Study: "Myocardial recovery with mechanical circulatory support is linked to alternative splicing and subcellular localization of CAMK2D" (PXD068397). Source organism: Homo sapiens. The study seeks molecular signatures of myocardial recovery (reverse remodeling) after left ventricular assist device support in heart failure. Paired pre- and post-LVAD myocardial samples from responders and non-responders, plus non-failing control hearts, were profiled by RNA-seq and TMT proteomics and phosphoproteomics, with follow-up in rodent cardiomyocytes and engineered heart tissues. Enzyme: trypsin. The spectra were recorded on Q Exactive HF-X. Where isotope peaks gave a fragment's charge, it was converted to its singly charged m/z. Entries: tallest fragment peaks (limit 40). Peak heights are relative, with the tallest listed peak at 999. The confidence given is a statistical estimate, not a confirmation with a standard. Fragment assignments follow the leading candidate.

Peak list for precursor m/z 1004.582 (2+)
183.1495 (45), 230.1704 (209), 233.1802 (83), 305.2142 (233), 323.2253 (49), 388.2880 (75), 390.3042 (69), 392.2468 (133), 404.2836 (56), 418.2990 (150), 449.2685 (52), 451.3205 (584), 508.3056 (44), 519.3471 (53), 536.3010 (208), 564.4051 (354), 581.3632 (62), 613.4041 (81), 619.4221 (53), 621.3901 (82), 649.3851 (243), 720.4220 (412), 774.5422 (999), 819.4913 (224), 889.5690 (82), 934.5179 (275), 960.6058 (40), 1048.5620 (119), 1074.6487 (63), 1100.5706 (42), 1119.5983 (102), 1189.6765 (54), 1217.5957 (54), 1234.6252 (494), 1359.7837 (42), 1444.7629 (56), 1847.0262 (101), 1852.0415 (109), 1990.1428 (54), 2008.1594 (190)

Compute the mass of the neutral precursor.
Applying (m/z − 1.00728) × 2 yields 2007.149 Da.

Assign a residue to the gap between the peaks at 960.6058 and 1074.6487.
It works out to 114.0429, which fits asparagine (N) (residue mass 114.0429).

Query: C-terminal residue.
Lysine, symbol K.

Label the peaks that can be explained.
451.32 y1 +K(+304.21)
564.41 y2 +L
774.54 y4 +PI
889.57 y5 +D
960.61 y6 +A
1074.65 y7 +N
1189.68 y8 +D
1359.78 y10 +AV
392.25 b1 +(+304.21)-S
449.27 b2 +G
536.30 b3 +S
649.39 b4 +L
720.42 b5 +A
819.49 b6 +V
934.52 b7 +D
1048.56 b8 +N
1119.60 b9 +A
1234.63 b10 +D
1444.76 b12 +PI
1217.60 b10-NH3
508.31 a3
621.39 a4
2008.16 prec
305.21 intact tag

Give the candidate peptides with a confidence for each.
* (+304.21)-SGSLAVDNADPILK(+304.21) [99%]

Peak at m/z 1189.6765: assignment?
It is y8 at m/z 1189.6765: the last 8 residues (DNADPILK), charge 1+.

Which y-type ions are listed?
y1, y2, y4, y5, y6, y7, y8 and y10.

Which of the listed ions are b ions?
b1, b2, b3, b4, b5, b6, b7, b8, b9, b10 and b12.